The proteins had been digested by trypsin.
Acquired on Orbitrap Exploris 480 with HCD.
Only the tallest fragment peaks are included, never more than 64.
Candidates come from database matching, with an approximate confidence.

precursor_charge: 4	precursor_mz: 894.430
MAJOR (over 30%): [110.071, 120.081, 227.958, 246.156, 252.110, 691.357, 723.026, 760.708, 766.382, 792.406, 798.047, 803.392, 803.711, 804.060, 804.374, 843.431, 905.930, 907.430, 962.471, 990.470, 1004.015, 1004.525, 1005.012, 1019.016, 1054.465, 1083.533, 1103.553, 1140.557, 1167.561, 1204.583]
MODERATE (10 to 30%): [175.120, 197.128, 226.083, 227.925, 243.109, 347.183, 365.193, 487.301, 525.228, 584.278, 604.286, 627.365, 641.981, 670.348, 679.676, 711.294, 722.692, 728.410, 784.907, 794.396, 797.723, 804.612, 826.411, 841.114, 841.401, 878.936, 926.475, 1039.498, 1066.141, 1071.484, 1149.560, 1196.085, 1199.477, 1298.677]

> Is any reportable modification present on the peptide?
Yes, the peptide carries carbamidomethylation on C4, oxidation on M22 and oxidation on M26.

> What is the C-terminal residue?
R = arginine.

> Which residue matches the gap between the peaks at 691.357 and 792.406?
The difference is 101.049, which corresponds to threonine (T), residue mass 101.048.

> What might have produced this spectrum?
HNLC(cam)GETEEEKIRVDILENQLM(ox)DTGM(ox)QLAR, 99%

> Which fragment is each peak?
110.071 imm H; 175.120 y1; 243.109 int NQ; 246.156 y2; 252.110 b2; 347.183 b3-H2O; 365.193 b3; 487.301 y4; 525.228 b4; 584.278 y10++; 604.286 b15+++; 641.981 b16+++; 679.676 b17+++; 691.357 y6; 711.294 b6; 722.692 b18+++; 723.026 b18+++ isotope; 728.410 y7-CH4SO; 760.708 b19+++; 792.406 y7; 803.392 b20+++; 843.431 y8-CH4SO; 905.930 b15++; 907.430 y8; 962.471 b16++; 990.470 y9-CH4SO; 1019.016 b17++; 1054.465 y9; 1083.533 b18++; 1103.553 y10-CH4SO; 1140.557 b19++; 1149.560 y10-H2O; 1167.561 y10; 1196.085 b20-NH3++; 1199.477 b10; 1204.583 b20++